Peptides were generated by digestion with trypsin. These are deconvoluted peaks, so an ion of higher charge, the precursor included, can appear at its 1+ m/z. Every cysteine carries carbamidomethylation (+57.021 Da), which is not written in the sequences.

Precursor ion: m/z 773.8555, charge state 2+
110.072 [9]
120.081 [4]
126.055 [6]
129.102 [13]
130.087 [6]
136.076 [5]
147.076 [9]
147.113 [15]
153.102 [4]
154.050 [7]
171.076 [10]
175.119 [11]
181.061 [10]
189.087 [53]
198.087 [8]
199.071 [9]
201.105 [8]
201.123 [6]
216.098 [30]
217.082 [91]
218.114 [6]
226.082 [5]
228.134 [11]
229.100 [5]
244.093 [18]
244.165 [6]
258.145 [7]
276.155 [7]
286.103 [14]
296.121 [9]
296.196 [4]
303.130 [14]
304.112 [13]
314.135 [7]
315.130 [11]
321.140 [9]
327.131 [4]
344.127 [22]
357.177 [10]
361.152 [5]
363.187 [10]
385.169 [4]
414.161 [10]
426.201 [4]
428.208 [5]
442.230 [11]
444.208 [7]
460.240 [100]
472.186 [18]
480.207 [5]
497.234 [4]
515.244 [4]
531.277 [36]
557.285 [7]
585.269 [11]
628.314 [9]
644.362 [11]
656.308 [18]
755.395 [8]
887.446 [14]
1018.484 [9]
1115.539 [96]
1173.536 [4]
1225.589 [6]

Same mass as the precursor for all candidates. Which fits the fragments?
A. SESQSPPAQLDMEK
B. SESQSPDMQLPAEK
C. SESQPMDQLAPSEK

Best fit: C
Match counts for b and y ions: 5 for A, 5 for B and 11 for C.

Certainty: 99%
Interpreted peaks: 129.102 y1-H2O, 130.087 y1-NH3, 147.113 y1, 189.087 a2, 198.087 internal-SQ-H2O, 199.071 b2-H2O, 201.105 internal-PM-CO, 216.098 internal-SQ, 217.082 b2, 229.100 internal-PM, 244.093 internal-DQ, 258.145 y2-H2O, 276.155 y2, 286.103 b3-H2O, 296.121 internal-PSE-H2O, 304.112 b3, 314.135 internal-PSE, 344.127 internal-PMD, 357.177 internal-DQL, 363.187 y3, 385.169 internal-APSE, 414.161 b4-H2O, 442.230 y4-H2O, 460.240 y4, 472.186 internal-QPMD, 531.277 y5, 585.269 internal-PMDQL, 644.362 y6, 656.308 internal-PMDQLA, 755.395 y7-NH3, 887.446 y8, 1018.484 y9, 1115.539 y10, 1225.589 y11-H2O